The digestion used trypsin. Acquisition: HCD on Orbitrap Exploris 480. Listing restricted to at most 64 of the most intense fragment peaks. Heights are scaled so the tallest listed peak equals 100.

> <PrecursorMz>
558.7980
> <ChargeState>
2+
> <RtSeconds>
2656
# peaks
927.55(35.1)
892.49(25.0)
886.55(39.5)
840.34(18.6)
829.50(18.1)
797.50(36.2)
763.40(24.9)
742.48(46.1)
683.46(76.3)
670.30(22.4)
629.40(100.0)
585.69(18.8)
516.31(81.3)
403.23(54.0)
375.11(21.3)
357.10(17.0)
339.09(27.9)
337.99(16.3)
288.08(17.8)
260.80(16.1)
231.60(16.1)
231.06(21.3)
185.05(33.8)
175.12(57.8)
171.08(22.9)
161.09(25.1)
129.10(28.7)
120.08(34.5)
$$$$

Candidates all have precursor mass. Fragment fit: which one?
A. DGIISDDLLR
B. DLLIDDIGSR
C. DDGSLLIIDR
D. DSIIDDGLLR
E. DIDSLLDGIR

Final answer: C, DDGSLLIIDR. Totals of matched b and y ions: 2 for A, 1 for B, 10 for C, 1 for D and 1 for E.

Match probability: 99%
Peak assignments: y1+ at 175.12, b2+ at 231.06, b3+ at 288.08, b4-H2O+ at 357.10, b4+ at 375.11, y3+ at 403.23, y4+ at 516.31, y5+ at 629.40, y6+ at 742.48, y7+ at 829.50, y8+ at 886.55